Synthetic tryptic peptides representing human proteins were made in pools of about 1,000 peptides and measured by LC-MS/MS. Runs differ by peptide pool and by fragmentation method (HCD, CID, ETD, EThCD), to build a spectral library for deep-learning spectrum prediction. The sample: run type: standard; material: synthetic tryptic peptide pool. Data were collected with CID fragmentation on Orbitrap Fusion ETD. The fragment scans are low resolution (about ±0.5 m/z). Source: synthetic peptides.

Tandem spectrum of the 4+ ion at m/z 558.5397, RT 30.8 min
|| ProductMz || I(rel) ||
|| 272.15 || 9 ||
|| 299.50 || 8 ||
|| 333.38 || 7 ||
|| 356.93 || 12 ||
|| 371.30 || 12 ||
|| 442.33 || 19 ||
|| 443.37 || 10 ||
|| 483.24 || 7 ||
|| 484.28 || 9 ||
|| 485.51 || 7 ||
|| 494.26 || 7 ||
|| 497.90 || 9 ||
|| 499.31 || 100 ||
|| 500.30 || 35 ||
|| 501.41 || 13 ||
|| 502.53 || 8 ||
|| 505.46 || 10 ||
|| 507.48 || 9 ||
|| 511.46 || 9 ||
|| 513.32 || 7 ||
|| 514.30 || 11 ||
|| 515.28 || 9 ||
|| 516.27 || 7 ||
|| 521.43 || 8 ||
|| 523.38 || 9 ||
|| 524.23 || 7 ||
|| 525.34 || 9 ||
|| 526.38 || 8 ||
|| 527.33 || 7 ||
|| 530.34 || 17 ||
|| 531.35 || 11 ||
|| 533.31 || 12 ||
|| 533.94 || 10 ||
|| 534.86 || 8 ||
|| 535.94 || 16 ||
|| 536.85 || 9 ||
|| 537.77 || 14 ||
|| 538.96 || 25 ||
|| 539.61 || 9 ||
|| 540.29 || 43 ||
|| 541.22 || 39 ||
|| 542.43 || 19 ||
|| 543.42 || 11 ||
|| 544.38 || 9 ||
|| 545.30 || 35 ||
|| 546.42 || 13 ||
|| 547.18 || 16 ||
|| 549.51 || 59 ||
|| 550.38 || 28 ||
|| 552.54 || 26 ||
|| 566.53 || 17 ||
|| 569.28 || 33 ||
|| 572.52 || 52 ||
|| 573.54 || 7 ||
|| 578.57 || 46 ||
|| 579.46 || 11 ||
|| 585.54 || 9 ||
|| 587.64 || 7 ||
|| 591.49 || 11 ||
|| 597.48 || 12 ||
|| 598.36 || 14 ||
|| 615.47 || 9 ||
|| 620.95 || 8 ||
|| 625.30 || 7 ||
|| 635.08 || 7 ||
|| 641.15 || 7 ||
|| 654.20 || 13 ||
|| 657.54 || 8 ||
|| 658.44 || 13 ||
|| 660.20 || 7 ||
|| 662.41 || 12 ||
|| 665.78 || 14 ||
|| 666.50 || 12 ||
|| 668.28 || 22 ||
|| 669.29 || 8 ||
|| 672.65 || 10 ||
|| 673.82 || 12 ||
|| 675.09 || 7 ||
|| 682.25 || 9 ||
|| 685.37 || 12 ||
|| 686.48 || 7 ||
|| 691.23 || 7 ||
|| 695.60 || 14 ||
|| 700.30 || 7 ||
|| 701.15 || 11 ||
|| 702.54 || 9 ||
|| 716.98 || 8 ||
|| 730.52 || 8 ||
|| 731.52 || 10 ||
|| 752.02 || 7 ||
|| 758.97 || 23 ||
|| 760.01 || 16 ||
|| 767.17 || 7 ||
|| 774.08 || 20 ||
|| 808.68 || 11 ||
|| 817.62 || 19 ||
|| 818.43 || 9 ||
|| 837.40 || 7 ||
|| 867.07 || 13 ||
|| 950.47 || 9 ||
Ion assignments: y2 at 272.15, y3 at 371.30, y4 at 442.33, y5 at 499.31, y6 at 598.36, y7 at 685.37, y10(2+) at 533.94, y12(2+) at 666.50, y13(2+) at 716.98, b4 at 514.30, b6(2+) at 356.93, b12(2+) at 700.30, b13(2+) at 774.08, b14(2+) at 817.62, b14(3+) at 545.30, b15(2+) at 867.07, b15(3+) at 578.57, y5 M+1 at 500.30
Best match: VHYNPTSTKHFSFSVGAVPR (high)
Modified residues: none
Mass error: +0.6 ppm
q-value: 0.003
Termini: one end was not made by the enzyme
Residues the ladder does not order: V1-N4, P5-T6, K9-H10, F11-S12, P19-R20